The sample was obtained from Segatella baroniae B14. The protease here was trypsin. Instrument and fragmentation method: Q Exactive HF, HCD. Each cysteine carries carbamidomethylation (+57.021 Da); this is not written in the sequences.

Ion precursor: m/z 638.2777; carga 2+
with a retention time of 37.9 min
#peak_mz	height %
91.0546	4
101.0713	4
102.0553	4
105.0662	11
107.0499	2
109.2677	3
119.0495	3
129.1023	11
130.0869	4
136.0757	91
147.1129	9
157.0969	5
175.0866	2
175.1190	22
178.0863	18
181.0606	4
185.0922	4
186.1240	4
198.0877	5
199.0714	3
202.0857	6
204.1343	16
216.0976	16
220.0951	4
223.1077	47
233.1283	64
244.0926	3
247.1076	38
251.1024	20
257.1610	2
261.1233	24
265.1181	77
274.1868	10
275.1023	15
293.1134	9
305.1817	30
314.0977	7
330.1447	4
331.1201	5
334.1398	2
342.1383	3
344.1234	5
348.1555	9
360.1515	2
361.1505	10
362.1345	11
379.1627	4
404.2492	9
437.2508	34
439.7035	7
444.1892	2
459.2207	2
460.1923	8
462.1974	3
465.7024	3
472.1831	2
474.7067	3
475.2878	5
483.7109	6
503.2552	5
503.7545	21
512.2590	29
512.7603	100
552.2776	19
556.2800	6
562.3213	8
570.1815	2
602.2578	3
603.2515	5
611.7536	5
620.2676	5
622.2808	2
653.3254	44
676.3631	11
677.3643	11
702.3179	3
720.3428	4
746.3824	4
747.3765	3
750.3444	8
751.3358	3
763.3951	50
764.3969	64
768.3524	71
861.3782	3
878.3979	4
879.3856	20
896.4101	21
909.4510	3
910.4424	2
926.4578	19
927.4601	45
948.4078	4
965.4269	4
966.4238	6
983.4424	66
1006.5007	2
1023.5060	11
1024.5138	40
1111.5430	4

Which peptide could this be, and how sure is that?
EYSQDTDYVR
Reliability: 0.99

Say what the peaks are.
101.0713,imm. Q
102.0553,a1+
136.0757,imm. Y
175.1190,y1+
257.1610,y2-NH3+
265.1181,a2+
274.1868,y2+
275.1023,b2-H2O+
293.1134,b2+
361.1505,YSQ-H2O internal
362.1345,b3-H2O+
379.1627,YSQ internal
437.2508,y3+
439.7035,y7-H2O++
483.7109,y8-NH3++
552.2776,y4+
653.3254,y5+
750.3444,y6-H2O+
768.3524,y6+
878.3979,y7-H2O+
879.3856,y7-NH3+
896.4101,y7+
965.4269,y8-H2O+
966.4238,y8-NH3+
983.4424,y8+
Likely interfering peptide: YSPYSNSAVTGK [z=2] - y1+ 147.1129, y2+ 204.1343, b2+ 251.1024, y3+ 305.1817, b3+ 348.1555, y4+ 404.2492, y5+ 475.2878, y6+ 562.3213, y7+ 676.3631, y8+ 763.3951, y9+ 926.4578, y10+ 1023.5060